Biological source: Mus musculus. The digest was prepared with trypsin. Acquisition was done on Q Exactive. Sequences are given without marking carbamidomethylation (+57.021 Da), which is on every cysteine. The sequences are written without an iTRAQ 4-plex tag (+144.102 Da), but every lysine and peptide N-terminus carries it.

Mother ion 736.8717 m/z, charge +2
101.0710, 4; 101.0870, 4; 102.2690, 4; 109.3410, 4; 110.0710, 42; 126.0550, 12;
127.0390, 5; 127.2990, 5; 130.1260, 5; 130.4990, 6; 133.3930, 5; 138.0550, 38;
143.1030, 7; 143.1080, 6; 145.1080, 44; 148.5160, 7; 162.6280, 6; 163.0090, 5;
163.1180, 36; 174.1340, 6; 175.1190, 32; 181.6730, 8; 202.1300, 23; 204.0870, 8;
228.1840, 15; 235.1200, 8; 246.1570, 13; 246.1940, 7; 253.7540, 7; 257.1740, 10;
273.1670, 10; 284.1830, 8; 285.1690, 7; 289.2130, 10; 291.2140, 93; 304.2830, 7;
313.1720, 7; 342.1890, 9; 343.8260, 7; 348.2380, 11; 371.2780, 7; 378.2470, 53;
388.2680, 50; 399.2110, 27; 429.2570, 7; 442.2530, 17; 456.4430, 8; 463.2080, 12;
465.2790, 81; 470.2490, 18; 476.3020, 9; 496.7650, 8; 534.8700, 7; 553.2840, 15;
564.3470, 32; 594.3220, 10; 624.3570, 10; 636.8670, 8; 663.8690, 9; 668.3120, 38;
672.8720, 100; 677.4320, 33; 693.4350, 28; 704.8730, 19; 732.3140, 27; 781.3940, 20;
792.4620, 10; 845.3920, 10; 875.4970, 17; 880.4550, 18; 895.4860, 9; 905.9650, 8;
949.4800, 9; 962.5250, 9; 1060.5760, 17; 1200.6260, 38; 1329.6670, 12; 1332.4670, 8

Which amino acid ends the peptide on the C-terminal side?
K, lysine.

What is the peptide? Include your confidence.
GM[Oxidation]GGAM[Oxidation]DLVSSK
Estimated confidence: 99%
Competing matches: none in contention

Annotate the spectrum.
intact tag 145.1080 | a(1)+ 174.1340 | b(1)+ 202.1300 | b(2)-CH4SO+ 285.1690 | y(1)+ 291.2140 | b(3)-CH4SO+ 342.1890 | y(2)+ 378.2470 | b(4)-CH4SO+ 399.2110 | b(4)+ 463.2080 | y(3)+ 465.2790 | y(7)++ 470.2490 | y(8)-H2O++ 496.7650 | y(4)+ 564.3470 | y(5)+ 677.4320 | p-CH4SO++ 704.8730 | b(7)-CH4SO+ 732.3140 | y(6)+ 792.4620 | b(8)-CH4SO+ 845.3920 | y(7)-CH4SO+ 875.4970 | y(10)-CH4SO+ 1060.5760

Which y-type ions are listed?
y1, y2, y3, y4, y5, y6 and y7.